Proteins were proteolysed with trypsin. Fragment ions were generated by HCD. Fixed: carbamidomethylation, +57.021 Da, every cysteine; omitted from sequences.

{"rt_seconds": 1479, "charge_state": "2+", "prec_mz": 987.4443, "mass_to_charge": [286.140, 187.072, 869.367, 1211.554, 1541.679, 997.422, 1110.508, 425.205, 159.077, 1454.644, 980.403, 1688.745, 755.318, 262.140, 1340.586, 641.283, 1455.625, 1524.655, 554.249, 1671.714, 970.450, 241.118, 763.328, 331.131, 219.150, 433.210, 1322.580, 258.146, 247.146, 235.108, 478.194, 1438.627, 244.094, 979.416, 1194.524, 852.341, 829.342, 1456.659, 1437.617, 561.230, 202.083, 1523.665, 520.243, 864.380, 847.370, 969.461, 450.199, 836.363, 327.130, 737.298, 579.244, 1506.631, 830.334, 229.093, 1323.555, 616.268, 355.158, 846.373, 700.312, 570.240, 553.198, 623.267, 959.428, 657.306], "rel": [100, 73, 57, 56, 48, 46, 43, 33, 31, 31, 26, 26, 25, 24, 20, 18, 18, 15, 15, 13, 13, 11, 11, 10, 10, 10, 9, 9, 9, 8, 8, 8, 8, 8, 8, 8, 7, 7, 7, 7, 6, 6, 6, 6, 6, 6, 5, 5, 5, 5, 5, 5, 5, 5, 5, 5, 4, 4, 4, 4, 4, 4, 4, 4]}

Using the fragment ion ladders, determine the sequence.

A neutral mass of 1972.874 Da follows from the precursor at m/z 987.4443 with charge 2+.

Beginning at water plus a proton (19.018), read the y ions from the C-terminus:
y2 262.140: +243.122 = a gap consistent with D + K, or R + S
y3 425.205: +163.065 = Y
y4 554.249: +129.044 = E
y5 641.283: +87.034 = S
y6 755.318: +114.035 = N
y7 869.367: +114.049 = N
y8 997.422: +128.055 = Q
y9 1110.508: +113.086 = L/I
y10 1211.554: +101.046 = T
y11 1340.586: +129.032 = E
y12 1454.644: +114.058 = N
y13 1541.679: +87.035 = S
y14 1688.745: +147.066 = F
Step from the final y ion to the whole peptide (MH+): 285.14 = a gap consistent with E + R, or V + W

From a start of one proton (1.007), the b ions read from the N-terminal end:
b(n) 187.072: +186.065 = a gap consistent with W, or A + D, or E + G
b(n) 286.140: +99.068 = V
b(n) 433.210: +147.070 = F
b(n) 520.243: +87.033 = S
b(n) 763.328: +243.085 = a gap consistent with D + Q, or E + N, or G + W
b(n) 864.380: +101.052 = T

What the steps support is {186.065}VFSNETLQNNSEY{243.122}; they leave the rest open. I and L are not distinguished.

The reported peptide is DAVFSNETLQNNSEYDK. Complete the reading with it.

- DA: calculated 186.064, observed 186.065
- DK: calculated 243.122, observed 243.122
Whole peptide: calculated 1972.865 Da, measured 1972.874.

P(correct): 0.99
Marked peaks: a2 (159.08) | b2 (187.07) | int. SN (202.08) | int. VF-CO (219.15) | int. NN (229.09) | int. FS (235.11) | int. NE (244.09) | int. VF (247.15) | a3 (258.15) | y2 (262.14) | b3 (286.14) | y3 (425.21) | b4 (433.21) | int. FSNE (478.19) | b5 (520.24) | y4 (554.25) | b6-H2O (616.27) | y5-H2O (623.27) | y5 (641.28) | y6 (755.32) | b7 (763.33) | y14-NH3²⁺ (836.36) | b8-H2O (846.37) | y7-NH3 (852.34) | b8 (864.38) | y7 (869.37) | y8-H2O (979.42) | y8-NH3 (980.40) | y8 (997.42) | y9 (1110.51) | y10-NH3 (1194.52) | y10 (1211.55) | y11-H2O (1322.58) | y11 (1340.59) | y12-NH3 (1437.62) | y12-NH3+i (1438.63) | y12 (1454.64) | y13-H2O (1523.67) | y13-NH3 (1524.66) | y13 (1541.68) | y14-NH3 (1671.71) | y14 (1688.75)